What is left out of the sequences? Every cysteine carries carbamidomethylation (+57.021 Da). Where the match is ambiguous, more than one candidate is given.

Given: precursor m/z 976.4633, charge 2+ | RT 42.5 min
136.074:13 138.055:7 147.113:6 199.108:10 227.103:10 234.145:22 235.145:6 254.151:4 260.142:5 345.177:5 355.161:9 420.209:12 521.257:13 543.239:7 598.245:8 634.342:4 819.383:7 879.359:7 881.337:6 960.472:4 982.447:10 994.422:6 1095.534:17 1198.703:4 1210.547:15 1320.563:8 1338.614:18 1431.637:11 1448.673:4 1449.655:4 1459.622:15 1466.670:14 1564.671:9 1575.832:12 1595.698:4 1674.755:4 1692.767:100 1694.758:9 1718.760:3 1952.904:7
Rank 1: MKPEQQDIYYITGESK with a sodium ion in place of a proton (+21.982 Da); the site is not settled [probable]
Precursor neutral mass: 1950.912 Da
What each peak is: y_14 1692.767; y_2 234.145; y_11 1338.614; y_10 1210.547; y_12 1466.670; imm Y 136.074; y_5 521.257; y_4 420.209; b_11 1431.637; internal-PE-CO 199.108; internal-PE 227.103; internal-PEQ 355.161; b_7 879.359; y_2 iso1 235.145; y_1 147.113; y_3-H2O 345.177; b_2 260.142; y_12-NH3 1449.655; y_6 634.342; y_8 960.472; y_13 1595.698; y_14-H2O 1674.755; y_12-H2O 1448.673; b_14 1718.760

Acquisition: Sample from Schistosoma mansoni. Sample conditions: material: esophageal fragment; time: adult, 45 days after mouse infection. The sample was digested using trypsin.